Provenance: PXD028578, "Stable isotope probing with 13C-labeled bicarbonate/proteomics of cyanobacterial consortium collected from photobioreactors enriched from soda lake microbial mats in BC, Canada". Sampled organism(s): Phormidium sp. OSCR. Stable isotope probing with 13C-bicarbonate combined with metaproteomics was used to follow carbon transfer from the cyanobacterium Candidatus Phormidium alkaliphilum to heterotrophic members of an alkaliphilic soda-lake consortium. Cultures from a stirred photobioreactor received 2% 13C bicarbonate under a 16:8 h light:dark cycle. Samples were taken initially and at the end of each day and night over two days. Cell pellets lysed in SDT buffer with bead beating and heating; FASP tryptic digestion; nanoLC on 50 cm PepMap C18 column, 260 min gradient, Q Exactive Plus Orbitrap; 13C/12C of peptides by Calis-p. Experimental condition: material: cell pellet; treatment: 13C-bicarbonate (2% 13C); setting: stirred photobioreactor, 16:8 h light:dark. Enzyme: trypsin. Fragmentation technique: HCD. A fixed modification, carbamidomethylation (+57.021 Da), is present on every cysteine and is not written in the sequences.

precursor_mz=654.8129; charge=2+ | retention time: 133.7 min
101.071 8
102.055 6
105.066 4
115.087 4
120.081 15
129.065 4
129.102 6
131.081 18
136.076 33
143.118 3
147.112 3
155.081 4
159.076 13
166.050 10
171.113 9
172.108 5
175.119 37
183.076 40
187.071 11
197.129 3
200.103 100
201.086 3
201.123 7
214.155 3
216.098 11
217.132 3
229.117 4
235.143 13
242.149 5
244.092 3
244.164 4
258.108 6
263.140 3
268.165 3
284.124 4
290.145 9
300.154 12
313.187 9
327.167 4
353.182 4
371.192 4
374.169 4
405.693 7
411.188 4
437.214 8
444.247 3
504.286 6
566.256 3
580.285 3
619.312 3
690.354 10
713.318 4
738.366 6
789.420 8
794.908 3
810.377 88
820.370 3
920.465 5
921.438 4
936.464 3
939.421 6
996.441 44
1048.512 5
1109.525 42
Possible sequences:
1) AQLGEPFEFDR - almost certain, 99%
Modified residues: none
Elemental formula: C59H85N15O19
Monoisotopic mass: 1307.6146 Da
Explained intensity: 69%
Protein match: Photosystem II CP47 reaction center protein (psbB, A0A1U7J9U5)
Protein positions: 424-434
Observed mass: 1307.611 Da
Residues the ladder does not order: A1-Q2
Ions assigned: 101.071: Q immonium; 102.055: E immonium; 120.081: F immonium; 143.118: internal LG-CO; 159.076: internal GE-CO; 171.113: internal LG; 172.108: a2; 175.119: y1; 183.076: b2-NH3; 187.071: internal GE; 200.103: b2; 214.155: internal QL-CO; 242.149: internal QL; 284.124: internal GEP; 290.145: y2; 300.154: internal LGE; 313.187: b3; 353.182: b4-NH3; 374.169: internal EPF; 405.693: y6++; 437.214: y3; 566.256: y4; 713.318: y5; 810.377: y6; 939.421: y7; 996.441: y8; 1109.525: y9